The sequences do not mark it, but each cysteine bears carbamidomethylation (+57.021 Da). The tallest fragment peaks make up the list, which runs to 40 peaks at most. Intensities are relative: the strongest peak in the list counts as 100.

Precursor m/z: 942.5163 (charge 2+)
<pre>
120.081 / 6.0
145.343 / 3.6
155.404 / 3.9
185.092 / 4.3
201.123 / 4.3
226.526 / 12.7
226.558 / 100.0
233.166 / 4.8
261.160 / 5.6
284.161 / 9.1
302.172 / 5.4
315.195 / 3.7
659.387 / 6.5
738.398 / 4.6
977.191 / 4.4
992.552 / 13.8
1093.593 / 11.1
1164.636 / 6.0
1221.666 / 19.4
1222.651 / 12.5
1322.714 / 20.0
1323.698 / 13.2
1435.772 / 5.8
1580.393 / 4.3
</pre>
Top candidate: TSIFITGATGYIGGSVLAR
Confidence: 85%
Close rivals: none close
Mods: none
Elemental formula: C85H138N22O26
Calculated mass: 1883.0153 Da
Intensity explained: 36%
Bonds covered: 8 of 18
Measured neutral mass: 1883.018 Da
Peak assignments:
<pre>
120.081 / 6.0 (immonium F)
145.343 / 3.6 (?)
155.404 / 3.9 (?)
185.092 / 4.3 (?)
201.123 / 4.3 (?)
226.526 / 12.7 (?)
226.558 / 100.0 (?)
233.166 / 4.8 (?)
261.160 / 5.6 (?)
284.161 / 9.1 (b3-H2O)
302.172 / 5.4 (b3)
315.195 / 3.7 (?)
659.387 / 6.5 (y7)
738.398 / 4.6 (?)
977.191 / 4.4 (?)
992.552 / 13.8 (y10)
1093.593 / 11.1 (y11)
1164.636 / 6.0 (y12)
1221.666 / 19.4 (y13)
1222.651 / 12.5 (?)
1322.714 / 20.0 (y14)
1323.698 / 13.2 (?)
1435.772 / 5.8 (y15)
1580.393 / 4.3 (?)
</pre>

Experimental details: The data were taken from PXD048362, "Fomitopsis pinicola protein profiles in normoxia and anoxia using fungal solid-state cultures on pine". In terms of species, the sample is from Fomitopsis pinicola. Proteins were cut into peptides with trypsin. Measured on Orbitrap Exploris 480.